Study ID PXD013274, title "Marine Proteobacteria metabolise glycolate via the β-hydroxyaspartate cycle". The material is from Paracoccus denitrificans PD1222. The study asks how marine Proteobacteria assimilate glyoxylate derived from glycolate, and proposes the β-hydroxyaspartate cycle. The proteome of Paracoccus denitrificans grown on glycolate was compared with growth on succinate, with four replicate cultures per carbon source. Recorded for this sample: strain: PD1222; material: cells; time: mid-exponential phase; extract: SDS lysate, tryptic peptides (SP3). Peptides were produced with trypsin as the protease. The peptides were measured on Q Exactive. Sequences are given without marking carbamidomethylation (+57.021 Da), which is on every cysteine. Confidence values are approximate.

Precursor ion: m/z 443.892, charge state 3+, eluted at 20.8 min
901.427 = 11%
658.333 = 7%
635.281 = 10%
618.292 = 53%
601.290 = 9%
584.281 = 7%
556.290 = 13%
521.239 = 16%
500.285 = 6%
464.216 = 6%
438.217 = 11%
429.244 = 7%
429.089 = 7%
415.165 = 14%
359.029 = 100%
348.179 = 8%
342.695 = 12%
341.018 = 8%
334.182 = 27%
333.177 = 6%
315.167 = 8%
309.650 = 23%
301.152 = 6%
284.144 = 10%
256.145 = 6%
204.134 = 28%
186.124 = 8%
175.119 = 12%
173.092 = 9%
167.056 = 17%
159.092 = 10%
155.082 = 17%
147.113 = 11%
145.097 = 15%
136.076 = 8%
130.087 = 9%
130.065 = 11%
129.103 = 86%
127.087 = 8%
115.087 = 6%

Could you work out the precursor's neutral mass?
Subtract 1.00728 from the m/z and multiply the result by 3: 1328.654 Da.

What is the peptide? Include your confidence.
KGDKPWPGMEGK
Reliability: 0.99

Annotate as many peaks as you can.
129.10 y1-H2O, 130.09 y1-NH3, 147.11 y1, 159.09 immonium W, 186.12 b2, 204.13 y2, 301.15 b3, 309.65 y6++, 315.17 y3-H2O, 333.18 y3, 348.18 b6-NH3++, 415.17 internal PGME, 429.24 b4, 438.22 parent-NH3+++, 464.22 y4, 521.24 y5, 601.29 y11++, 618.29 y6, 901.43 y8

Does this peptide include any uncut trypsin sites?
1, namely after K1.

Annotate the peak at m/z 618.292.
Peak at m/z 618.292, assigned y6: the last 6 residues (PGMEGK), charge 1+.

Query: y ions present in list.
y1, y2, y3, y4, y5, y6, y8 and y11.

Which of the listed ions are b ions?
b2, b3 and b4.